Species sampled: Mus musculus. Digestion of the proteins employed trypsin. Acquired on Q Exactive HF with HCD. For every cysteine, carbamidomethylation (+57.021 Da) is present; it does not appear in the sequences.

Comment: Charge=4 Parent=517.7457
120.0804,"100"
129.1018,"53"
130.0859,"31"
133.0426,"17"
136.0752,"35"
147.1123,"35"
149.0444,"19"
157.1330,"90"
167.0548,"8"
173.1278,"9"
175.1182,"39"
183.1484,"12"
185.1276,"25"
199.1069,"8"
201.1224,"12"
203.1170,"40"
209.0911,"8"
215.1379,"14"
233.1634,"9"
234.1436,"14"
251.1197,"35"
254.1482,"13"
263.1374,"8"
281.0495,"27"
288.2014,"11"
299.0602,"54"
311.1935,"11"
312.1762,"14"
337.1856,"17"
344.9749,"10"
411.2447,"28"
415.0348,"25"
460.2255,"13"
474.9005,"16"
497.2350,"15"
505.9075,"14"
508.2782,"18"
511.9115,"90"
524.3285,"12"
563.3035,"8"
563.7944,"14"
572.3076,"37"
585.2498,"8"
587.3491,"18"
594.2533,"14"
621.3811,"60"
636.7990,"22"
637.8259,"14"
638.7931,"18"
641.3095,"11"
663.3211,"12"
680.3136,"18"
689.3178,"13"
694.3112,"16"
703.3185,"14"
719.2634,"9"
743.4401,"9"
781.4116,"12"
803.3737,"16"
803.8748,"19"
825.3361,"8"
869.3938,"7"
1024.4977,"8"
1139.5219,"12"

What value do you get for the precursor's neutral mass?
2066.954 Da, the result of (m/z minus 1.00728) times 4.

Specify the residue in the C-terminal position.
Arginine (R)

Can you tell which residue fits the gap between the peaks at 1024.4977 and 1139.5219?
The observed gap, 115.0242, agrees with the residue mass of aspartate (D), 115.0269.

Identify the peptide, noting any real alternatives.
ALFMDITHDNECPIVHR
How sure: 99%

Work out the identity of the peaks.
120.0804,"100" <imm F>
129.1018,"53" <unassigned>
130.0859,"31" <unassigned>
133.0426,"17" <imm C(cam)>
136.0752,"35" <unassigned>
147.1123,"35" <unassigned>
149.0444,"19" <unassigned>
157.1330,"90" <a2>
167.0548,"8" <unassigned>
173.1278,"9" <unassigned>
175.1182,"39" <y1>
183.1484,"12" <unassigned>
185.1276,"25" <b2>
199.1069,"8" <unassigned>
201.1224,"12" <unassigned>
203.1170,"40" <unassigned>
209.0911,"8" <unassigned>
215.1379,"14" <unassigned>
233.1634,"9" <unassigned>
234.1436,"14" <unassigned>
251.1197,"35" <unassigned>
254.1482,"13" <unassigned>
263.1374,"8" <unassigned>
281.0495,"27" <unassigned>
288.2014,"11" <unassigned>
299.0602,"54" <unassigned>
311.1935,"11" <y5(2+)>
312.1762,"14" <y2>
337.1856,"17" <unassigned>
344.9749,"10" <unassigned>
411.2447,"28" <y3>
415.0348,"25" <unassigned>
460.2255,"13" <unassigned>
474.9005,"16" <unassigned>
497.2350,"15" <unassigned>
505.9075,"14" <unassigned>
508.2782,"18" <unassigned>
511.9115,"90" <unassigned>
524.3285,"12" <y4>
563.3035,"8" <unassigned>
563.7944,"14" <unassigned>
572.3076,"37" <unassigned>
585.2498,"8" <unassigned>
587.3491,"18" <unassigned>
594.2533,"14" <unassigned>
621.3811,"60" <y5>
636.7990,"22" <unassigned>
637.8259,"14" <unassigned>
638.7931,"18" <y10(2+)>
641.3095,"11" <unassigned>
663.3211,"12" <unassigned>
680.3136,"18" <y11-H2O(2+)>
689.3178,"13" <y11(2+)>
694.3112,"16" <unassigned>
703.3185,"14" <unassigned>
719.2634,"9" <unassigned>
743.4401,"9" <unassigned>
781.4116,"12" <y6>
803.3737,"16" <y13(2+)>
803.8748,"19" <y13(2+) M+1>
825.3361,"8" <unassigned>
869.3938,"7" <unassigned>
1024.4977,"8" <y8>
1139.5219,"12" <y9>

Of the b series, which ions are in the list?
b2.

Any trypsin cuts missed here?
Count: 0.

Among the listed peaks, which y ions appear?
y1, y2, y3, y4, y5, y6, y8, y9, y10, y11 and y13.